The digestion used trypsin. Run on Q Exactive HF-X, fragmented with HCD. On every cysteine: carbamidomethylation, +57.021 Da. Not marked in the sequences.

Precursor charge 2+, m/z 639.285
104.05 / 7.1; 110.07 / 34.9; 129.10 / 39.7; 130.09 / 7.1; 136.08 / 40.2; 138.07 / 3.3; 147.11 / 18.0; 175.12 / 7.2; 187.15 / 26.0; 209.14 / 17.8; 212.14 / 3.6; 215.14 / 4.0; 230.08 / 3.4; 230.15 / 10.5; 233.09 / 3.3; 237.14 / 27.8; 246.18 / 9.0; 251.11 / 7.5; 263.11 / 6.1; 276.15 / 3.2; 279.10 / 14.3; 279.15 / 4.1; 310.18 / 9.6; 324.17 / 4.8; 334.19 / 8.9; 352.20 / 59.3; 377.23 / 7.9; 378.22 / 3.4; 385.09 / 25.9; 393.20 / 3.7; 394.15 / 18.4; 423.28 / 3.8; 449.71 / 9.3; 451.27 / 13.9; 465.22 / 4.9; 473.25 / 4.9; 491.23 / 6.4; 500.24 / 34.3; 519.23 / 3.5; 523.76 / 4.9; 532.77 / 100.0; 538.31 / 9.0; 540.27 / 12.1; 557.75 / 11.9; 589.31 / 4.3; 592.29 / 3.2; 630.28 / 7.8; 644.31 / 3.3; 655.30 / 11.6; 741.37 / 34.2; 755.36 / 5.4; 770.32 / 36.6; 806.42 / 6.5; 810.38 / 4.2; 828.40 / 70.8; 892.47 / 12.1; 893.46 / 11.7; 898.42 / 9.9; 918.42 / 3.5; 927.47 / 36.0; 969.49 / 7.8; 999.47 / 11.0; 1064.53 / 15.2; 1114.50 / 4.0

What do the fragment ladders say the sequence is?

At charge 2+, a precursor m/z of 639.285 gives a neutral mass of 1276.555 Da.

The y series is read from the C-terminus and starts from water plus a proton (19.018):
y1 175.12: +156.10 = R
y3 393.20: +218.08 = a gap, perhaps A + M(+15.99), or M + S
y4 540.27: +147.07 = F
y5 655.30: +115.03 = D
y6 770.32: +115.02 = D
y7 898.42: +128.10 = K
y8 999.47: +101.05 = T
y9 1114.50: +115.03 = D
Between the last y ion and the whole peptide (MH+): 163.06 = Y

Combined: YDTKDDF(218.08 Da)R. These steps give only the mass of each gap.

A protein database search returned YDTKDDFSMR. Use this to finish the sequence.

- SM: calculated 218.073, observed 218.08
Calculated mass 1276.539 Da; observed 1276.555 Da.

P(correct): 0.99
Peak annotations: immonium Y = 136.08; y6 = 770.32; y8 2+ = 500.24; b2 = 279.10; y4 = 540.27; y9 2+ = 557.75; y5 = 655.30; y8 = 999.47; y7 = 898.42; y7 2+ = 449.71; precursor-H2O 2+ = 630.28; a2 = 251.11; y1 = 175.12; immonium M = 104.05; y8-H2O 2+ = 491.23; y9 = 1114.50; y3 = 393.20
Probably co-isolated: TIHVSPGNYYK/2 at m/z 639.84, with y1 = 147.11; b2 = 215.14; y2 = 310.18; b3 = 352.20; b4 = 451.27; y3 = 473.25; b5 = 538.31; y5 = 644.31; y6 = 741.37; b8 = 806.42; y7 = 828.40; y8 = 927.47; b9 = 969.49; y9 = 1064.53